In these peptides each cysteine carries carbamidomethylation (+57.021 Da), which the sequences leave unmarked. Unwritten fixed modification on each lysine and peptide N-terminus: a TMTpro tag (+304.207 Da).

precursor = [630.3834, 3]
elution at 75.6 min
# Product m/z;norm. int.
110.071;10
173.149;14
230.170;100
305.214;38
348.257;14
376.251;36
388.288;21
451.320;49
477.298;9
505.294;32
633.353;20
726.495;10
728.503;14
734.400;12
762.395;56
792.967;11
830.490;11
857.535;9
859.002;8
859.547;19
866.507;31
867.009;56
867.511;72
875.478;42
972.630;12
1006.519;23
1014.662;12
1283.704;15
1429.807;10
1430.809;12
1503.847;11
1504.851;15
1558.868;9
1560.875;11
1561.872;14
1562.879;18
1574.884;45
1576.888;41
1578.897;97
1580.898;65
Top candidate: AEQEIMKK, secure, 99%
PTMs: only the fixed ones
Molecular formula: C65[13C]21H148N14[15N]6O23S
Calculated mass: 1888.1274 Da
Error: +0.5 ppm
Intensity explained: 31%
Bonds covered: 7 of 7
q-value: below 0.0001
Stretches of unproven order: none
Fragment matches: 451.320 -> y_1+, 1014.662 -> y_3+, 376.251 -> b_1+, 505.294 -> b_2+, 633.353 -> b_3+, 762.395 -> b_4+, 875.478 -> b_5+, 1006.519 -> b_6+, 348.257 -> a_1+, 477.298 -> a_2+, 734.400 -> a_4+, 305.214 -> tag ion

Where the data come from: Sampled organism(s): Homo sapiens. Digestion: trypsin. Recorded with HCD fragmentation (instrument: Orbitrap Exploris 480).